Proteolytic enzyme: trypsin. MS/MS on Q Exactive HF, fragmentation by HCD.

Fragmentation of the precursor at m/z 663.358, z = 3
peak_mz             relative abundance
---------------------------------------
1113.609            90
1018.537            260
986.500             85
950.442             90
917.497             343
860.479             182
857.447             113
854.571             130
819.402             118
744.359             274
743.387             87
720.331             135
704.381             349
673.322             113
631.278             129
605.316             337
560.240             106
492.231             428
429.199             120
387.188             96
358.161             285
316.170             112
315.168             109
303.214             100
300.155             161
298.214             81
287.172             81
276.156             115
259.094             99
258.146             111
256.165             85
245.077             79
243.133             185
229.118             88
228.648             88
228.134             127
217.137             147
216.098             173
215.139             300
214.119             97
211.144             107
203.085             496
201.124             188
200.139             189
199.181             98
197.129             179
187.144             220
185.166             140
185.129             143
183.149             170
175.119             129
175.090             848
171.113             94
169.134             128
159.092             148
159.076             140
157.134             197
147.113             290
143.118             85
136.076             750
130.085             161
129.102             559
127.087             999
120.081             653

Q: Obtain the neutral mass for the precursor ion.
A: The neutral mass is 1987.052 Da, from (m/z − 1.00728) × 3.

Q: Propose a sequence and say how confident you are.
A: AMLEDIAVLTGGIVISEEK
ID confidence: firm, 98%

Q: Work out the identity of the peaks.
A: [(129.102, "y(1)-H2O"), (130.085, "y(1)-NH3"), (147.113, "y(1)"), (175.090, "a(2)"), (203.085, "b(2)"), (216.098, "internal TGG"), (228.134, "internal GGI"), (258.146, "y(2)-H2O"), (276.156, "y(2)"), (300.155, "internal DIA"), (316.170, "b(3)"), (358.161, "internal LED"), (387.188, "y(3)-H2O"), (429.199, "internal EDIA"), (492.231, "y(4)"), (560.240, "b(5)"), (605.316, "y(5)"), (673.322, "b(6)"), (704.381, "y(6)"), (744.359, "b(7)")]

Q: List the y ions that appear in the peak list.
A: y1, y2, y4, y5 and y6.

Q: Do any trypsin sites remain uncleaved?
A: It has none.

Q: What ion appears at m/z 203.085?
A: The peak at m/z 203.085 is the ion b(2), which here means the first 2 residues (AM), charge 1+.